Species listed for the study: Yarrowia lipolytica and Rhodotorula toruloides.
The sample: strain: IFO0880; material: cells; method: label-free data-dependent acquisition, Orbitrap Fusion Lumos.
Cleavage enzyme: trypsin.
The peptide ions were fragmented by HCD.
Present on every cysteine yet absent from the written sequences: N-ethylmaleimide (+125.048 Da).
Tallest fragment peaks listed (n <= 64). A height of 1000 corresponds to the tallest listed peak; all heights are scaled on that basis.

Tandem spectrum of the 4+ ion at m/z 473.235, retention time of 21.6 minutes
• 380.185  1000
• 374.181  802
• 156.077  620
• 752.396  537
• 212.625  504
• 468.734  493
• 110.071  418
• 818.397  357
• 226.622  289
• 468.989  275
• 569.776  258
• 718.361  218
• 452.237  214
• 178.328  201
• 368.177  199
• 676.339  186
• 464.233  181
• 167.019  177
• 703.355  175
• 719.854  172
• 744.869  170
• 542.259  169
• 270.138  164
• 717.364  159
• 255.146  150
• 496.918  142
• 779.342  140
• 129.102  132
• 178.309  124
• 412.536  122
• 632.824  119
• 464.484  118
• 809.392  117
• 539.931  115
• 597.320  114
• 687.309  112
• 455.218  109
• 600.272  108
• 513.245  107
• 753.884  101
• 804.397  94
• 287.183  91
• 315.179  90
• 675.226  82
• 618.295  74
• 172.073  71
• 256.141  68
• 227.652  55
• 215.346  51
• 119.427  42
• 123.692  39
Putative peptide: RASHSSSGRPDPLGTEVH - 99%
Mods: none | Chemical formula: C77H124N28O28 | Calculated mass: 1888.9140 Da | Explained intensity: 61% | Cleavages seen: 11 of 17 | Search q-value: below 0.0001
Matched peaks: y1 at 156.08, y2 at 255.15, y5 at 542.26, y7 at 752.40, y12²⁺ at 632.82, y13²⁺ at 676.34, y14²⁺ at 719.85, b3 at 315.18, b4 at 452.24, b4²⁺ at 226.62, b5²⁺ at 270.14, b11²⁺ at 569.78, b11³⁺ at 380.19, b12²⁺ at 618.30, b12³⁺ at 412.54, b14²⁺ at 703.36, b15²⁺ at 753.88, b16²⁺ at 818.40, b9-NH3²⁺ at 455.22, b15-H2O²⁺ at 744.87, b16-H2O²⁺ at 809.39, a3 at 287.18, prec-H2O⁴⁺ at 468.73, Imm-H at 110.07, prec-H2O⁴⁺ isotope at 468.99